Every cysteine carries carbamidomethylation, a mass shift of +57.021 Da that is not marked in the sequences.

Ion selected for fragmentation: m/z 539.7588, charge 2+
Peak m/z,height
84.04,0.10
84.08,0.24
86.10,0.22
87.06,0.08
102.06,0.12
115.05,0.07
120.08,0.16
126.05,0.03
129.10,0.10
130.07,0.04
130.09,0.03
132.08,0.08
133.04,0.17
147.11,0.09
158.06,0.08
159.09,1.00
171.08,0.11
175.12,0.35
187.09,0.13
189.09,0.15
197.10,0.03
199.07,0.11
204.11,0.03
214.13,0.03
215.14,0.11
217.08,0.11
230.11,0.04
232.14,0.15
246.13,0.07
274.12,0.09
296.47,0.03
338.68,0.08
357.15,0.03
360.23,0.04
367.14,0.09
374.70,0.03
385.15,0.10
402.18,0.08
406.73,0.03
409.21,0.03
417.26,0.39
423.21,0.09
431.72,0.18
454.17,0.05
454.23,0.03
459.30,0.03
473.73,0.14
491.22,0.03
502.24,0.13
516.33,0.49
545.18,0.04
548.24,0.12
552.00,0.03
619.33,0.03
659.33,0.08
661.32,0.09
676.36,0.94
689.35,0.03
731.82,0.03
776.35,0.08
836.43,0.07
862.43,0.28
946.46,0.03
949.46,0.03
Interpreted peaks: 84.04 imm. E-H2O | 102.06 a1 | 133.04 imm. C(cam) | 159.09 imm. W | 175.12 y1 | 189.09 a2 | 199.07 b2-H2O | 217.08 b2 | 246.13 int SW-CO | 274.12 int SW | 338.68 y4++ | 385.15 b3-H2O | 417.26 y2 | 423.21 y5-NH3++ | 431.72 y5++ | 502.24 int CVK(+114.04) | 516.33 y3 | 545.18 b4-H2O | 659.33 y4-NH3 | 676.36 y4 | 862.43 y5 | 949.46 y6
Ranking: {"ESWCVK(+114.04)R": "99%"}
Chemical formula: C45H71N15O14S
Share of listed intensity explained: 63%
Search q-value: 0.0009
Source protein: Tripartite motif-containing protein 14 (Trim14, Q8BVW3)
Position in protein: 358-364
Protein's organism: Mus musculus
Precursor neutral mass: 1077.503 Da
Order not shown by the fragments: none

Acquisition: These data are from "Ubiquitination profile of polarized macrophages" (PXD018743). The sample was sourced from Mus musculus. Urea lysis, DTT reduction, iodoacetamide alkylation, trypsin digestion, C18 desalting, K-ε-GG antibody enrichment (PTMScan); nanoLC on 30 cm C18 column, Q Exactive Plus data-dependent top 10, positive mode. Experimental condition: material: macrophages; treatment: vehicle (PBS); extract: K-ε-GG ubiquitin remnant peptide enrichment. Protease: trypsin. The technique used to fragment the peptides was HCD.